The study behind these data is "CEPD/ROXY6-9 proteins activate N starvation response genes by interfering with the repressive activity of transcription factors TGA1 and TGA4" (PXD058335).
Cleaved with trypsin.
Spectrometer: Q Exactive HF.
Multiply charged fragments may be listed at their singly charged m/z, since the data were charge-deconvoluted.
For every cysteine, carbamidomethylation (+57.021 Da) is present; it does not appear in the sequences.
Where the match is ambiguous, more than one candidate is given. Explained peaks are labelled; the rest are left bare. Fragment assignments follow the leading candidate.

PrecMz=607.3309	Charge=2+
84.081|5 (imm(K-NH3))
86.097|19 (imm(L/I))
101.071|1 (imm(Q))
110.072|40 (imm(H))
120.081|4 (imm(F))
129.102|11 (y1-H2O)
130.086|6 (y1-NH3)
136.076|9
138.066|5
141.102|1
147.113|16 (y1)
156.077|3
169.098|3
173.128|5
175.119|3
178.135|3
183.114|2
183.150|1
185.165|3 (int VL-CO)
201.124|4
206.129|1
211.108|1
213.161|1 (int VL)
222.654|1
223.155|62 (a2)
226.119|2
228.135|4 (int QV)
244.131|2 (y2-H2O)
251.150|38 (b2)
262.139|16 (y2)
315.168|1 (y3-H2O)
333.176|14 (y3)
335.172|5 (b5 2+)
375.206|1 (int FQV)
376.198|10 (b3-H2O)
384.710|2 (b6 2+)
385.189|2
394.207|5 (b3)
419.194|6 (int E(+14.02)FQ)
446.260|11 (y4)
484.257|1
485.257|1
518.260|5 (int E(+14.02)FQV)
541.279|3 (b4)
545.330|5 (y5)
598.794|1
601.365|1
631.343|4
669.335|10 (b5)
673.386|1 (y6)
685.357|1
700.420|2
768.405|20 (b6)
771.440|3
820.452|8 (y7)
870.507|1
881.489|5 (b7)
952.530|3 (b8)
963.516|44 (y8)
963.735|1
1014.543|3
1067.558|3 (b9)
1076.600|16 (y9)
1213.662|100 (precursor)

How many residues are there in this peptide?
10 residues in total.

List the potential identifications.
HIE(+14.02)FQVLADK
Estimated probability: 0.90

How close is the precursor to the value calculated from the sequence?
Calculated m/z: 607.3324; error: -2.5 ppm.